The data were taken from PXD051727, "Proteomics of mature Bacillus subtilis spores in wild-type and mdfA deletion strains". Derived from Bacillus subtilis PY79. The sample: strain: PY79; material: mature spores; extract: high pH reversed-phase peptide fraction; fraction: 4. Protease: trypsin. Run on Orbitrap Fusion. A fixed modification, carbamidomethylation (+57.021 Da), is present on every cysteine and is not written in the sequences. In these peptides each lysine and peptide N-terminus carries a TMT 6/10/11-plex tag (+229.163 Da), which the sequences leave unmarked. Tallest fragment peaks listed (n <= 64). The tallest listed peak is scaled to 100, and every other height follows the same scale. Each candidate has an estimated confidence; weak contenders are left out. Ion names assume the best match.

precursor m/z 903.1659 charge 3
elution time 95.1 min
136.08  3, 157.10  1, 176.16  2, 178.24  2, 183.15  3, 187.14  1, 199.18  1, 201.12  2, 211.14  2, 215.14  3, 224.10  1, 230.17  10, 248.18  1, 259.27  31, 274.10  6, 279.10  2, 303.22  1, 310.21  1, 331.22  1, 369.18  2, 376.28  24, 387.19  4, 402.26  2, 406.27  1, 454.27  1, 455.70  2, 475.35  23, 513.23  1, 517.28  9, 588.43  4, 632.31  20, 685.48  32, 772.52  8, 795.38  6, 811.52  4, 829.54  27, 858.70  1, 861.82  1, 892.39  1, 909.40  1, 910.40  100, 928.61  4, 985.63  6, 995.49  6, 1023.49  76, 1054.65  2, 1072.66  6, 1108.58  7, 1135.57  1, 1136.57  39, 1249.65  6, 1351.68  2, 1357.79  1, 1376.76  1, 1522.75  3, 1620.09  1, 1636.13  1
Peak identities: 376.28 is y1, 475.35 is y2, 588.43 is y3, 685.48 is y4, 772.52 is y5, 829.54 is y6, 928.61 is y7, 985.63 is y8, 1072.66 is y9, 1357.79 is y12, 331.22 is b1, 402.26 is b2, 517.28 is b3, 632.31 is b4, 795.38 is b5, 910.40 is b6, 1023.49 is b7, 1136.57 is b8, 1249.65 is b9, 1522.75 is b12, 811.52 is y6-H2O, 406.27 is y6-H2O++, 1054.65 is y9-H2O, 892.39 is b6-H2O, 303.22 is a1, 995.49 is a7, 1108.58 is a8, 157.10 is GV internal, 183.15 is PI-CO internal, 187.14 is LT-CO internal, 201.12 is LS internal, 211.14 is PI internal, 215.14 is LT internal, 274.10 is TGD internal, 279.10 is DY internal, 310.21 is PIV internal, 387.19 is LTGD internal, 136.08 is imm Y, 230.17 is cleaved tag
Suggested sequence: TADDYDLILTGDLSGVGSPIVK
Reliability: very high
Competing matches: nothing close
PTMs: only the fixed ones
Formula: C115[13C]8H201N25[15N]2O40
Theoretical neutral mass: 2706.4733 Da
Precursor error: +0.9 ppm
Explained intensity: 89%
Cleavages seen: 20 of 21
Protein match: Stage V sporulation protein AD (spoVAD, P40869)
Position in protein: 223-244
Observed mass: 2706.476 Da
Stretches of unproven order: G11-D12